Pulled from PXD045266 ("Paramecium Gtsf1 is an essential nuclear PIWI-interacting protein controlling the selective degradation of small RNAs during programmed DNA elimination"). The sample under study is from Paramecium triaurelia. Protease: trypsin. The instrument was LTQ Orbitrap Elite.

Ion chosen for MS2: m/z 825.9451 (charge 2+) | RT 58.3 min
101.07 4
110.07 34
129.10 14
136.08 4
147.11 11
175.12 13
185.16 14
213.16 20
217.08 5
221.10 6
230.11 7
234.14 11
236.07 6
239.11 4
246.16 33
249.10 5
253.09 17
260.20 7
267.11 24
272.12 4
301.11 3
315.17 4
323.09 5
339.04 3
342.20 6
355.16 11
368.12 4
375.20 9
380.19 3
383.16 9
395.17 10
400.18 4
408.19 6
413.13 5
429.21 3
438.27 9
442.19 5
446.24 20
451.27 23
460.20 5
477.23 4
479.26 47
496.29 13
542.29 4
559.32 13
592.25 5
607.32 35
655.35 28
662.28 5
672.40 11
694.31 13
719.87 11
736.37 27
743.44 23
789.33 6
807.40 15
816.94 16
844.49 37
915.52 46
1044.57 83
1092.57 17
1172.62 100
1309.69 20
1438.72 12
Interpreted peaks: 175.12 y1; 246.16 y2; 375.20 y3; 446.24 y4; 559.32 y5; 672.40 y6; 743.44 y7; 844.49 y8; 915.52 y9; 1044.57 y10; 1172.62 y11; 1309.69 y12; 655.35 y12++; 1438.72 y13; 719.87 y13++; 213.16 b2; 342.20 b3; 479.26 b4; 607.32 b5; 736.37 b6; 807.40 b7; 1092.57 b10; 429.21 y4-NH3; 542.29 y5-NH3; 185.16 a2; 451.27 a4; 816.94 prec-H2O++; 239.11 internal EH-CO; 249.10 internal EH-H2O; 267.11 internal EH; 380.19 internal LEH; 395.17 internal EHQ; 101.07 immonium Q; 110.07 immonium H
Top candidate: VLEHQEATAIIAEAR (very high)
Chemical formula: C71H119N21O24
Calculated monoisotopic mass: 1649.8737 Da
Mass error: +1.2 ppm
Bonds covered: 13 of 14
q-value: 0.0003
Measured neutral mass: 1649.876 Da